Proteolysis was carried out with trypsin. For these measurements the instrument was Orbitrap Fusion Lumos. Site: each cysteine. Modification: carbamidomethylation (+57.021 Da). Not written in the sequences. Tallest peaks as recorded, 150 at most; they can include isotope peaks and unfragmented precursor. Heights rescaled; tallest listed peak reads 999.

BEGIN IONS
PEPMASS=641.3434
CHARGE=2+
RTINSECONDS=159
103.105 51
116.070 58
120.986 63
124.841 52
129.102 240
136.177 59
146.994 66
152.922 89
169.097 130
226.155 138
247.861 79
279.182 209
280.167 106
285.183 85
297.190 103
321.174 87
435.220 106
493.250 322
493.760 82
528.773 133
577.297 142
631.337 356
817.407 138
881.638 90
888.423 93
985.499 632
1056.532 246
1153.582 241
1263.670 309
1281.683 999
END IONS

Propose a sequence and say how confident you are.
KPAPAGEPVNSSK - 99%

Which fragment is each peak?
m/z 129.10: y1-H2O
m/z 169.10: internal-PA
m/z 226.16: b2
m/z 279.18: b3-H2O
m/z 280.17: b3-NH3
m/z 297.19: b3
m/z 321.17: y3
m/z 435.22: y4
m/z 493.25: y10(2+)
m/z 528.77: y11(2+)
m/z 577.30: y12(2+)
m/z 631.34: y6
m/z 817.41: y8
m/z 985.50: y10
m/z 1056.53: y11
m/z 1153.58: y12
m/z 1281.68: prec